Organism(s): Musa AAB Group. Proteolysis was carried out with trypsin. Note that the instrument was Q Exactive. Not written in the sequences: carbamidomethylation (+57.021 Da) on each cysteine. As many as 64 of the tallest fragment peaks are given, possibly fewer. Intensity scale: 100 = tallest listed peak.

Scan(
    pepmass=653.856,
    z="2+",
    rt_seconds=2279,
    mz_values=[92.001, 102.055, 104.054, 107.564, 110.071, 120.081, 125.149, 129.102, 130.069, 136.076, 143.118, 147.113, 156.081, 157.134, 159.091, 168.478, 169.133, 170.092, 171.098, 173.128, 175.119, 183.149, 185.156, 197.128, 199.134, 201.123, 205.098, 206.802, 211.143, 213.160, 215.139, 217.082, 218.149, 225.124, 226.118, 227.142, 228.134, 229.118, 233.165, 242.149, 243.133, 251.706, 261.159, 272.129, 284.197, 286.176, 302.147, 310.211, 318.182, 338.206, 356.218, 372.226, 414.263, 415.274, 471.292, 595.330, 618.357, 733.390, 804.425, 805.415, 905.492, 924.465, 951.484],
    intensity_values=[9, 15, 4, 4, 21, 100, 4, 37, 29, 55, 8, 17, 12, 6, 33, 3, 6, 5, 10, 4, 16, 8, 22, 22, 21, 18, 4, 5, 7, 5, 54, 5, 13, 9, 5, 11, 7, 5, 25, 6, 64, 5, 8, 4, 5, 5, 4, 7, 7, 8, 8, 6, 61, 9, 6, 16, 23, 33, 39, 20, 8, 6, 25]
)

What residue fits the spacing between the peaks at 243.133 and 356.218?
The observed gap, 113.085, agrees with the residue mass of leucine or isoleucine (L/I), 113.084.

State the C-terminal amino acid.
Lysine (K).

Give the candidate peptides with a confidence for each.
ELLFADGFPVAK [confident, 99%]

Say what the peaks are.
147.11: y1+
218.15: y2+
414.26: y4+
618.36: y6+
733.39: y7+
804.43: y8+
951.48: y9+
243.13: b2+
356.22: b3+
129.10: y1-H2O+
201.12: y2-NH3+
225.12: b2-H2O+
338.21: b3-H2O+
102.06: a1+
215.14: a2+
169.13: int. PV-CO
197.13: int. PV
205.10: int. GF
233.17: int. LF-CO
261.16: int. LF
302.15: int. GFP
120.08: imm(F)